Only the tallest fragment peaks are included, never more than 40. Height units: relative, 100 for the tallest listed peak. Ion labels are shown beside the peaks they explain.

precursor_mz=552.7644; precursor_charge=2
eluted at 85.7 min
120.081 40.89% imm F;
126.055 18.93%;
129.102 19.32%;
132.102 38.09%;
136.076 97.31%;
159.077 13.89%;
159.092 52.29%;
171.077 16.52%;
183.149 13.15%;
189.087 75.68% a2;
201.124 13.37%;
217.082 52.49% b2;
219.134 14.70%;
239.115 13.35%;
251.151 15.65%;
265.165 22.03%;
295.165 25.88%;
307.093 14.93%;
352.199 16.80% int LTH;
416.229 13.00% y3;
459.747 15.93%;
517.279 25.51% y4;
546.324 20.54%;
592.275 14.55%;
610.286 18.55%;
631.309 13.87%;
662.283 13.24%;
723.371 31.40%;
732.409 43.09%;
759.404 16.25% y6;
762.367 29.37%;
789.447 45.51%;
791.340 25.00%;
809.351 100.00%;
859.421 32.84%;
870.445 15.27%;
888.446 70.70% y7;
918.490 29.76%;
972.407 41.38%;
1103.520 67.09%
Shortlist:
1) SEEELTHIF 0.99
Modifications: none; Molecular formula: C49H73N11O18; Theoretical neutral mass: 1103.5135 Da; Matched intensity: 25%; Backbone bonds with an ion: 4 of 8; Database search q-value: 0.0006; Protein match: Neuroepithelial cell-transforming gene 1 protein (NET1, Q7Z628); Residues: 211-219; Measured neutral mass: 1103.514 Da; Residues whose order the peaks leave open: S1-E2, E4-L5, H7-F9

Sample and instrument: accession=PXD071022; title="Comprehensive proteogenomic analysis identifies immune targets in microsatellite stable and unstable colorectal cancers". Organism(s): Homo sapiens. The analysis was done without digesting the sample with a protease. The measurements were made on Orbitrap Ascend.